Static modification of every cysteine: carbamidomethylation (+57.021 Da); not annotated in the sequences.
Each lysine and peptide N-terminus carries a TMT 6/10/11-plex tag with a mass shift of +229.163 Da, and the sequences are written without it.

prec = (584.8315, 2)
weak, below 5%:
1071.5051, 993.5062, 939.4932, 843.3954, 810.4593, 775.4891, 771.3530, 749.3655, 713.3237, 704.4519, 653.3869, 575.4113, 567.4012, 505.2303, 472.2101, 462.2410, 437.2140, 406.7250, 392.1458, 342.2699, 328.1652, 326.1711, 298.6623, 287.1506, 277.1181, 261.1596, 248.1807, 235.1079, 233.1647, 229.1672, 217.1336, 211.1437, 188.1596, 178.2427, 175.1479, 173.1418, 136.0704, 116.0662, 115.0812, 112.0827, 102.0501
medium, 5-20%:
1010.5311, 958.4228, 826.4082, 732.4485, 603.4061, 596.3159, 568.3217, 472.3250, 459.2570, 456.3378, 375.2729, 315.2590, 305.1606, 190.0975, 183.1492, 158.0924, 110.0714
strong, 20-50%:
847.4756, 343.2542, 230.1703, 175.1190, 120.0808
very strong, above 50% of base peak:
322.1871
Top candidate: ILFEDFR
Chance of being right: 99%
Chemical formula: C53[13C]4H86N11[15N]O14
Error: -0.6 ppm
Explained intensity: 68%
Cleavages seen: 6 of 6
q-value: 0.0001
Source protein: Prolyl 3-hydroxylase OGFOD1 (OGFOD1, Q8N543)
Peak labels: 120.08 F immonium; 158.09 y1-NH3; 175.12 y1; 230.17 intact tag; 233.16 int LF-CO; 261.16 int LF; 277.12 int FE; 305.16 y2-NH3; 315.26 a1; 322.19 y2; 343.25 b1; 392.15 int FED; 437.21 y3; 456.34 b2; 505.23 int LFED; 575.41 a3; 603.41 b3; 704.45 a4; 713.32 y5; 732.45 b4; 826.41 y6; 847.48 b5

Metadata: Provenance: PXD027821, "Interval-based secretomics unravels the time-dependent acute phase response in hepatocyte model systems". The sample originates from Homo sapiens. The sample: material: secretome (cell culture supernatant). The digesting enzyme was trypsin. MS instrument: Q Exactive.